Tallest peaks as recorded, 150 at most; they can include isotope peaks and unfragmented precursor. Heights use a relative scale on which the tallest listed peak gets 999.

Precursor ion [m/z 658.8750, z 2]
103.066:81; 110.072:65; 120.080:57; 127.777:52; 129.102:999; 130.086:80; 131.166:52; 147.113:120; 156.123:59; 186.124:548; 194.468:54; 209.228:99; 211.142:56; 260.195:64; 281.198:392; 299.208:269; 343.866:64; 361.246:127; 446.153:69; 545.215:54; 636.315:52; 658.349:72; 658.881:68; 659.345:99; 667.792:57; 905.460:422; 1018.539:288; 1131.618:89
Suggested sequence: GKLLSNDEVTIK, firm, 99%
Chemical formula: C57H101N15O20
Precursor error: +0.5 ppm
Share of listed intensity explained: 77%
Taxon: Homo sapiens
Order taken from the database: G1-K2, S5-V9
Ion assignments: 129.102 y1-H2O, 130.086 y1-NH3, 147.113 y1, 186.124 b2, 260.195 y2, 281.198 b3-H2O, 299.208 b3, 361.246 y3, 446.153 int. SNDE, 905.460 y8, 1018.539 y9, 1131.618 y10

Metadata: Organism(s): Homo sapiens. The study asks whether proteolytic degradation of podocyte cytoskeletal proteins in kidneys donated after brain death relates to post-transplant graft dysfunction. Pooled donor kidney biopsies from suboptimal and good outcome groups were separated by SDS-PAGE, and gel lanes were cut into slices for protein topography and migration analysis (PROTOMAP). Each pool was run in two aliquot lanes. The sample: run type: fraction series; material: kidney cortex biopsy, pooled; fraction: gel slice 12. Protease for the digest: trypsin. What were the spectra measured on? Q Exactive HF.